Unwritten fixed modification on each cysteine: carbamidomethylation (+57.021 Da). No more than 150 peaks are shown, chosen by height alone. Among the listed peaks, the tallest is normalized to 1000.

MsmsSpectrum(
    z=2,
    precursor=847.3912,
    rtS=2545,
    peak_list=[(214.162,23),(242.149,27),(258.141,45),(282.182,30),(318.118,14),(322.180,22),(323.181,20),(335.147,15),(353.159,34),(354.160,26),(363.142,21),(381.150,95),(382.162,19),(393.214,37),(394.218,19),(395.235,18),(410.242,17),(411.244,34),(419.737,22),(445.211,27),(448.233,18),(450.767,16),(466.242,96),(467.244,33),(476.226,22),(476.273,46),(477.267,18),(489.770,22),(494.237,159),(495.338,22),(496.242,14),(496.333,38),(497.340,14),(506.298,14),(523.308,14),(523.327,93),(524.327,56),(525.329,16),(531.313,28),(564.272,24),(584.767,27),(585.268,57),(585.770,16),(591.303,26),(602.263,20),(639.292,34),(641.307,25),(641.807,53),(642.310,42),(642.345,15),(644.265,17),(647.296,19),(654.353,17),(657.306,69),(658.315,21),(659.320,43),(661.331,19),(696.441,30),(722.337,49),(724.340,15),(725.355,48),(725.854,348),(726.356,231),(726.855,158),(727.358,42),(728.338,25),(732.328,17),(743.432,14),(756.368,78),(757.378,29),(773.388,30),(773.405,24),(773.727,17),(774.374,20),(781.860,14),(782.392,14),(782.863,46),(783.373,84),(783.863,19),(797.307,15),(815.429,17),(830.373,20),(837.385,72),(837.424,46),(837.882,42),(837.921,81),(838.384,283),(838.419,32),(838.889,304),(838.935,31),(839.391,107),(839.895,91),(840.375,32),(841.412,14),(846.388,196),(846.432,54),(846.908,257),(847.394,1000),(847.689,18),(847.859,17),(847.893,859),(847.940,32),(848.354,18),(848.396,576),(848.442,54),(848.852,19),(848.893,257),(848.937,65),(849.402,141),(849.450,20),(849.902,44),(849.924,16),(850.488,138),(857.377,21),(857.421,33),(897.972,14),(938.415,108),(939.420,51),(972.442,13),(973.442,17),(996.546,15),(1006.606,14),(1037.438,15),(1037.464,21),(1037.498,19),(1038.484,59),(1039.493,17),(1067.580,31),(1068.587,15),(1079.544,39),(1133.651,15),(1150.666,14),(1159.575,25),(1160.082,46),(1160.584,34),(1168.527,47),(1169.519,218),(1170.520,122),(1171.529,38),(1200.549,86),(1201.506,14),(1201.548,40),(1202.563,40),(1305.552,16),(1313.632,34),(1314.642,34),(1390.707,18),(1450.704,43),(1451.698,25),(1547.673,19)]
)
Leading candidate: EGGHIYVTDMDSIEK
Certainty: 99%
Lower-ranked matches: none in contention
Modified residues: none; Chemical formula: C72H112N18O27S; Matched intensity: 59%; Bond coverage: 12 of 14; Precursor neutral mass: 1692.768 Da; Order not shown by the fragments: I13-E14
Explained peaks: y2-H2O 258.141; a4 353.159; b4-H2O 363.142; b4 381.150; a5 466.242; a5 13C 467.244; b5-H2O 476.226; y4 476.273; b5 494.237; y5 591.303; b6-H2O 639.292; b12-H2O(2+) 644.265; b6 657.306; b6 13C 658.315; y6 722.337; y12(2+) 725.854; y12(2+) 13C 726.356; y12(2+) 13C2 726.855; y12(2+) 13C3 727.358; b7 756.368; b7 13C 757.378; y14(2+) 782.863; prec-H2O(2+) 838.384; prec-H2O(2+) 13C 838.889; prec-H2O(2+) 13C2 839.391; prec-H2O(2+) 13C3 839.895; prec(2+) 847.394; prec(2+) 13C 847.893; prec(2+) 13C2 848.396; prec(2+) 13C3 848.893; b8 857.421; y8 938.415; y8 13C 939.420; b9 972.442; y9 1037.498; y10 1200.549; y10 13C 1201.548; b12 1305.552; y11 1313.632; y11 13C 1314.642; y12 1450.704; y12 13C 1451.698; b14 1547.673

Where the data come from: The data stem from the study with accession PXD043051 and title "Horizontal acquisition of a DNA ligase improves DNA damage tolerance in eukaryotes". The material is from Adineta vaga. Bdelloid rotifer Adineta vaga was exposed to X-ray radiation and its soluble proteome was compared with non-irradiated animals at several times after irradiation. The aim was to find proteins induced by ionizing radiation, such as a horizontally acquired DNA ligase. Experimental condition: material: whole animal soluble protein extract. For digestion, trypsin was used. Data acquired on timsTOF Pro.